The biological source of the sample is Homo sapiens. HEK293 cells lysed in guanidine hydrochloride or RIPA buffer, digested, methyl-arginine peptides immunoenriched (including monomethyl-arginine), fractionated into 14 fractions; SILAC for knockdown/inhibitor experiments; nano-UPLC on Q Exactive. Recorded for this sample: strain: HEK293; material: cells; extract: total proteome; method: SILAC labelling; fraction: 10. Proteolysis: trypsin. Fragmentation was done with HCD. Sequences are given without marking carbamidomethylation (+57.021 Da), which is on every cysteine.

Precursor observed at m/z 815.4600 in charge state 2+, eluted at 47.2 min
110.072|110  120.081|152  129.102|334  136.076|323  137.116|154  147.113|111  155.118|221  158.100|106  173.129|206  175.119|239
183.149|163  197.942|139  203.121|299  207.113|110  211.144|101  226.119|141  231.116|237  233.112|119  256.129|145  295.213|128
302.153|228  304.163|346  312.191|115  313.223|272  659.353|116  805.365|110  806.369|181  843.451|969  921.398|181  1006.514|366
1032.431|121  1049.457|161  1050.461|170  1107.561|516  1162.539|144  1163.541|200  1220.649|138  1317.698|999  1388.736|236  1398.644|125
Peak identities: [(175.12, "y1+"), (843.45, "y8+"), (1006.51, "y9+"), (1107.56, "y10+"), (1220.65, "y11+"), (1317.70, "y12+"), (659.35, "y12++"), (1388.74, "y13+"), (313.22, "b3+"), (295.21, "b3-H2O+"), (183.15, "PI-CO internal"), (211.14, "PI internal"), (226.12, "PQ internal"), (312.19, "PIT internal"), (136.08, "imm(Y)")]
First choice: KLAPITYPQGLAMAR [0.99]
Modified residues: none
Molecular formula: C74H124N20O19S
Theoretical neutral mass: 1628.9072 Da
Error: -1.1 ppm
Neutral mass: 1628.905 Da
Order not fixed by the main ion series: K1-L2, P8-A14